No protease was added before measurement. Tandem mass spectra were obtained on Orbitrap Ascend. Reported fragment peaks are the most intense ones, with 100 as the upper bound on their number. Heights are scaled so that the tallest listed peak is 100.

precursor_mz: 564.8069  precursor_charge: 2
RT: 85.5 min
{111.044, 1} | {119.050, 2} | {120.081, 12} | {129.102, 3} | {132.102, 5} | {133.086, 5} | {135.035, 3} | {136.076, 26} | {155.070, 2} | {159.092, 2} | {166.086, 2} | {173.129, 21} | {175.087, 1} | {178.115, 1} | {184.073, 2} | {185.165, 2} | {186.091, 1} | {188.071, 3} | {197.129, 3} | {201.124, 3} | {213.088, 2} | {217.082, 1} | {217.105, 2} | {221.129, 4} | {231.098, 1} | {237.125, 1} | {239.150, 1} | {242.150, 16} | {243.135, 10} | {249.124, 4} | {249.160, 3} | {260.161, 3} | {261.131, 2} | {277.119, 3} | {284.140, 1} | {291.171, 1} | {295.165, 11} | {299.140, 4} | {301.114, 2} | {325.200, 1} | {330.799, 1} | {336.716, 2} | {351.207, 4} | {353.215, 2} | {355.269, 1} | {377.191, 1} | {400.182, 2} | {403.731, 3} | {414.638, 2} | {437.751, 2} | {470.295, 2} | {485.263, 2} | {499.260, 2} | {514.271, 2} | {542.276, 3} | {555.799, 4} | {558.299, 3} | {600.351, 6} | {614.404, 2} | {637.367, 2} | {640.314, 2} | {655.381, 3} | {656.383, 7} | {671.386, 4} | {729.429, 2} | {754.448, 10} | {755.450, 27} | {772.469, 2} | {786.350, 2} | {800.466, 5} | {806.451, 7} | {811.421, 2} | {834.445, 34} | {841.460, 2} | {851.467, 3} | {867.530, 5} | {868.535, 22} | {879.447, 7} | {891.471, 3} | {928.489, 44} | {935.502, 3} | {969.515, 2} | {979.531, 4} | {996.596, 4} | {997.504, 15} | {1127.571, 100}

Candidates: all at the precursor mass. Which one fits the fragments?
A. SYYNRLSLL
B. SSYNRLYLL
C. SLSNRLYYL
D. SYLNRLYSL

The peptide is SLSNRLYYL (C). Matches among the b and y ions: 3 for A, 3 for B, 10 for C and 3 for D.

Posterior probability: 99%
What each peak is:
- y1, 132.102
- imm Y, 136.076
- a2, 173.129
- b2, 201.124
- a3, 260.161
- y2, 295.165
- b8++, 499.260
- prec-H2O++, 555.799
- b5, 558.299
- b6, 671.386
- a7, 806.451
- b7, 834.445
- y6, 841.460
- y7, 928.489
- a8, 969.515
- b8, 997.504